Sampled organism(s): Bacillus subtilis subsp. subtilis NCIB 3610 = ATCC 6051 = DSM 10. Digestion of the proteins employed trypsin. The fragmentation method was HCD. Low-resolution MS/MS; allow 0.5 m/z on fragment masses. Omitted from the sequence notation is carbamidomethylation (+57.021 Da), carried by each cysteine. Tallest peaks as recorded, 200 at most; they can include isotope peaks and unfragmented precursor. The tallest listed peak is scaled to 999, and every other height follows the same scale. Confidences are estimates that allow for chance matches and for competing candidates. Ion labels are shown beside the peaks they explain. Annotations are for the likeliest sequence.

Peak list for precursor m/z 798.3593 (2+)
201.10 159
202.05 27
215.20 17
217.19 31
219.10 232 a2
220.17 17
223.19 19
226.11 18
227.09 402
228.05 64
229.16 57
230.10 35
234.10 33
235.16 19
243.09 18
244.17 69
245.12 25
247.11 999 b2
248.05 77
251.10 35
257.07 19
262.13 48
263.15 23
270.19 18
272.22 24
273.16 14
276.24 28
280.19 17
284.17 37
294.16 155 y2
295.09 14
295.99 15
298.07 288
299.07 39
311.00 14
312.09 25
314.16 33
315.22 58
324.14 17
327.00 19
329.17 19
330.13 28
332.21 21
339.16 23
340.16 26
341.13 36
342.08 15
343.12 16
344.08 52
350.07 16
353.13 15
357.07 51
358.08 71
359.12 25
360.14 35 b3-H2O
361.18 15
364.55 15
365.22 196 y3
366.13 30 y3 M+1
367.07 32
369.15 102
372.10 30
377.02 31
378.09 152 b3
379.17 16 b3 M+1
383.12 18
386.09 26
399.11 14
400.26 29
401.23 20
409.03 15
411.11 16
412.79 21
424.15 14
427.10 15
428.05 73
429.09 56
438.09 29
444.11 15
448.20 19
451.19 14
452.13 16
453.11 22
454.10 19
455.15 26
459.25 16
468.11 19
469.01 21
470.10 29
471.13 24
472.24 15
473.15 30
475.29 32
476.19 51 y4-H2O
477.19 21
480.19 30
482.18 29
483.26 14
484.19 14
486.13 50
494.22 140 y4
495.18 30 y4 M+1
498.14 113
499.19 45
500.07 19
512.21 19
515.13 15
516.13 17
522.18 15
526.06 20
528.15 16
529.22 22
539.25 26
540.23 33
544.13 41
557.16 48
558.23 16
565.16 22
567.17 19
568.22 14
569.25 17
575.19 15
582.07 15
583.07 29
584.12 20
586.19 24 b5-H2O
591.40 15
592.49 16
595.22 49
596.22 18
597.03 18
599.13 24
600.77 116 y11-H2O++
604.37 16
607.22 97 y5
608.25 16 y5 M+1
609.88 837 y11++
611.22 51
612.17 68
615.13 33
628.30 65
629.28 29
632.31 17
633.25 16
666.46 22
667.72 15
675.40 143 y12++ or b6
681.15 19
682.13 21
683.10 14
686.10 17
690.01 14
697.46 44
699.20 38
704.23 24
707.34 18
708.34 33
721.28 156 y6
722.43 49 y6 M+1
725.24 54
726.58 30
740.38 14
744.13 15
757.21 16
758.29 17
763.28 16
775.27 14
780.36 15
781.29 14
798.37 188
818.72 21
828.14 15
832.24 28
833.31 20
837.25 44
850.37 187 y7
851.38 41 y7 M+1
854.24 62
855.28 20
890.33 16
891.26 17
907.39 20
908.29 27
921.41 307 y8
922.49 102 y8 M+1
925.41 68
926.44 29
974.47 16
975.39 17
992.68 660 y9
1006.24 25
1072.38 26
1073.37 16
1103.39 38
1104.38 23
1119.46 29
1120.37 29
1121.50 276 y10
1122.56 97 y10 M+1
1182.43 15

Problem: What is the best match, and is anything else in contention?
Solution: MDMPEAAENLEAFK
Est. probability: 99%

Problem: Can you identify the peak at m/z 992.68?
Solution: The annotation at m/z 992.68 is y9, which stands for the last 9 residues (AAENLEAFK), charge 1+.

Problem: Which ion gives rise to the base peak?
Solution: The annotation at m/z 247.11 is b2, which stands for the first 2 residues (MD), charge 1+.